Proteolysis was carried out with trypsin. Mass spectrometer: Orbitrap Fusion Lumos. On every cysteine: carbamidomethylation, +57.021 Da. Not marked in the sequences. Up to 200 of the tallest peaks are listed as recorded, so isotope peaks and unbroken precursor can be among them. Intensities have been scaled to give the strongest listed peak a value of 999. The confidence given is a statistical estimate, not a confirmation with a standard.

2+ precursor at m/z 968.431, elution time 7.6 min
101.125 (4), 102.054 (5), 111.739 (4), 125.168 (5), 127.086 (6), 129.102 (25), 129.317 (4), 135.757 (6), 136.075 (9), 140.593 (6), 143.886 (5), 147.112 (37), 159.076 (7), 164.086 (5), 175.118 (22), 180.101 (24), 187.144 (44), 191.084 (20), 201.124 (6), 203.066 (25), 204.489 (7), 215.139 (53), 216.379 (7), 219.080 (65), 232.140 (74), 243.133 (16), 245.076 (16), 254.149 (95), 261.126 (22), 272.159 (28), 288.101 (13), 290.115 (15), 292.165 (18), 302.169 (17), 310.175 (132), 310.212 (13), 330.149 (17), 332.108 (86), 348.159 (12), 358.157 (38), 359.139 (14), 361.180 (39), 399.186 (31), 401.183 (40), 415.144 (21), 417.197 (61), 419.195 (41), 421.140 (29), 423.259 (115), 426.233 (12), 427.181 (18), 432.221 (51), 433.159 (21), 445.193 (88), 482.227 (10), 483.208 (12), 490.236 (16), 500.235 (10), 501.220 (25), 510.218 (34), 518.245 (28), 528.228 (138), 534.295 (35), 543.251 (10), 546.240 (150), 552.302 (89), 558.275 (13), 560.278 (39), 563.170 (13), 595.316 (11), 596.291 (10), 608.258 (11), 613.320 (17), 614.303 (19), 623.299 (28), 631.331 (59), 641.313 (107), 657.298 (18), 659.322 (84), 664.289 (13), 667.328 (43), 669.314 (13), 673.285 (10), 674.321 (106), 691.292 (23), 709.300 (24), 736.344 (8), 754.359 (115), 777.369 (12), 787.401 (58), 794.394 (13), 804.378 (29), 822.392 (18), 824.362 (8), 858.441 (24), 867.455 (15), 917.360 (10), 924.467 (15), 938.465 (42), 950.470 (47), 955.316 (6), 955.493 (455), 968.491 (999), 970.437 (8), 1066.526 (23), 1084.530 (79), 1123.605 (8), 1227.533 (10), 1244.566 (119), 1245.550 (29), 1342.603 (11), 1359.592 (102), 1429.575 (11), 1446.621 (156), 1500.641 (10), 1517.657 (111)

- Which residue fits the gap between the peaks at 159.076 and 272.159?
  Gap: 113.083 | Match: leucine or isoleucine (L/I) | Residue mass: 113.084

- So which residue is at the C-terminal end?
  The residue is arginine (R).

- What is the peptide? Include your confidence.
  ASIM(ox)ASDCEPALNQAEGR - 99%

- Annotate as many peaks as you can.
  102.054 Imm-E | 159.076 b2 | 175.118 y1 | 191.084 internal M(ox)A-CO | 201.124 internal SI | 203.066 internal SD | 219.080 internal M(ox)A | 232.140 y2 | 254.149 b3-H2O | 261.126 internal IM(ox) | 272.159 b3 | 330.149 internal SIM(ox)-H2O | 348.159 internal SIM(ox) | 361.180 y3 | 401.183 b4-H2O | 419.195 b4 | 421.140 internal M(ox)ASD | 426.233 b5-CH4SO | 432.221 y4 | 490.236 b5 | 543.251 y5-NH3 | 560.278 y5 | 595.316 internal PALNQA | 657.298 y6-NH3 | 674.321 y6 | 787.401 y7 | 858.441 y8 | 917.360 b9-CH4SO | 938.465 y9-NH3 | 955.493 y9 | 1066.526 y10-H2O | 1084.530 y10 | 1227.533 y11-NH3 | 1244.566 y11 | 1359.592 y12 | 1446.621 y13 | 1500.641 y14-NH3 | 1517.657 y14

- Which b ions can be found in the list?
  b2, b3, b4 and b5.

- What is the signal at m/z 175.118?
  That peak, m/z 175.118, is y1: the last residue (R), charge 1+.